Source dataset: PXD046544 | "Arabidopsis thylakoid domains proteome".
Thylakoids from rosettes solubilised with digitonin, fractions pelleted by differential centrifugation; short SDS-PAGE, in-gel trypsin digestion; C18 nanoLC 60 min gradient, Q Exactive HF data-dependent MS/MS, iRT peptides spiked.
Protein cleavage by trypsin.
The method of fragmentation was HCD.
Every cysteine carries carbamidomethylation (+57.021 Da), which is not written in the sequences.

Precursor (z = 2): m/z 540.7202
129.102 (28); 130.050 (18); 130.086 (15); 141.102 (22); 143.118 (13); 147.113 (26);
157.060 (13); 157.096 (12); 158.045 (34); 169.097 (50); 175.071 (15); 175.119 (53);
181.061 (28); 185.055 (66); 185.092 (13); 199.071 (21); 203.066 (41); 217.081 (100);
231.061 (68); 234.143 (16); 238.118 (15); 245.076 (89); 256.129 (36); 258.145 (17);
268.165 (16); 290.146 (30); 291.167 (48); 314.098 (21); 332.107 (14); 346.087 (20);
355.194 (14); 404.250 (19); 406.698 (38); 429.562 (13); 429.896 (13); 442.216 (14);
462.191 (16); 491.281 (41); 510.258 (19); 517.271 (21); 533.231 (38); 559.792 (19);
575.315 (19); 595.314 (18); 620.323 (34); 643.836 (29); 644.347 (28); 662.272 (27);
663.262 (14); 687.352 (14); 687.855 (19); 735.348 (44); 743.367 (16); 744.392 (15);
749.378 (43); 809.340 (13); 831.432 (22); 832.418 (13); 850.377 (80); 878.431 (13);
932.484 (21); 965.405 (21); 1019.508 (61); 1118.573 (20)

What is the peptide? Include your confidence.
N(deam)DDDESLGSK, 98%

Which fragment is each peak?
129.102 -> y1-H2O+, 130.086 -> y1-NH3+, 147.113 -> y1+, 203.066 -> a2+, 231.061 -> b2+, 234.143 -> y2+, 258.145 -> internal SLG, 291.167 -> y3+, 314.098 -> internal DES-H2O, 332.107 -> internal DES, 346.087 -> b3+, 404.250 -> y4+, 491.281 -> y5+, 620.323 -> y6+, 735.348 -> y7+, 850.377 -> y8+, 965.405 -> y9+